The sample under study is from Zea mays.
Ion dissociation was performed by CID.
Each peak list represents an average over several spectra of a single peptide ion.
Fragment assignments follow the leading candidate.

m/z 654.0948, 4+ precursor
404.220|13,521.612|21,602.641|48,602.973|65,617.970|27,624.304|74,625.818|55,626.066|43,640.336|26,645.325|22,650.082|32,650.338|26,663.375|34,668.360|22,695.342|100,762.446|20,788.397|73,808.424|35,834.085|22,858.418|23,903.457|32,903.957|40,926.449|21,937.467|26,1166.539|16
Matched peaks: 404.220 [y3], 624.304 [y5], 695.342 [y6], 808.424 [y7], 937.467 [y8], 1166.539 [y10], 926.449 [y16++], 617.970 [y16+++], 788.397 [y21+++], 834.085 [y22+++], 625.818 [y22++++], 663.375 [b6], 762.446 [b7], 521.612 [b14+++], 903.457 [b16++], 602.641 [b16+++], 602.973 [b16+++ M+1], 626.066 [y22++++ M+1], 903.957 [b16++ M+1]
Assignment: LHGIEIVHNLAHLDNELAGYWAK
Confidence: almost certain
Mods: none
Theoretical neutral mass: 2612.3500 Da
Share of listed intensity explained: 84%
Backbone bonds with an ion: 11 of 22